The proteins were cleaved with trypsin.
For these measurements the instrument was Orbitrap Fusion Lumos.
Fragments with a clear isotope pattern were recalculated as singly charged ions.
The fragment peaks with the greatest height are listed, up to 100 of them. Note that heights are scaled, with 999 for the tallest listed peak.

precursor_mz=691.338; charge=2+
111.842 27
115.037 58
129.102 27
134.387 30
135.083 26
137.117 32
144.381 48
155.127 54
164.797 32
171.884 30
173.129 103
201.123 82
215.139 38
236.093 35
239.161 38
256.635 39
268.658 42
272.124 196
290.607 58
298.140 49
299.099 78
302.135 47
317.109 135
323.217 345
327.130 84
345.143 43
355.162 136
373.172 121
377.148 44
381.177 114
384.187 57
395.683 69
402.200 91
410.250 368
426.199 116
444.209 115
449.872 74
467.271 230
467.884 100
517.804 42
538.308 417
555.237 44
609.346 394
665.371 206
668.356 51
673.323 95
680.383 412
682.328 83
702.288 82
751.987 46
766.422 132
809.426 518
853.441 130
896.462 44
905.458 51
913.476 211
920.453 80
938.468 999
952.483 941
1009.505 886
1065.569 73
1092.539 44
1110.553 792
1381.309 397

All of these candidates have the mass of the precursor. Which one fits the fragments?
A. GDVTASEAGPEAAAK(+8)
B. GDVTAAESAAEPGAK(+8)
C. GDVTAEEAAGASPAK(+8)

Answer: C
b and y ions matched: 7 for A, 7 for B and 14 for C.

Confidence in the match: confident
Assigned peaks:
| m/z | ion |
|---|---|
| 137.12 | y1-H2O |
| 155.13 | y1 |
| 173.13 | int VT-CO |
| 201.12 | int VT |
| 272.12 | b3 |
| 302.14 | int TAE |
| 323.22 | y3 |
| 355.16 | b4-H2O |
| 373.17 | b4 |
| 410.25 | y4 |
| 426.20 | b5-H2O |
| 444.21 | b5 |
| 538.31 | y6 |
| 555.24 | b6-H2O |
| 609.35 | y7 |
| 680.38 | y8 |
| 682.33 | prec-H2O++ |
| 702.29 | b7 |
| 809.43 | y9 |
| 920.45 | y10-H2O |
| 938.47 | y10 |
| 1009.51 | y11 |
| 1092.54 | y12-H2O |
| 1110.55 | y12 |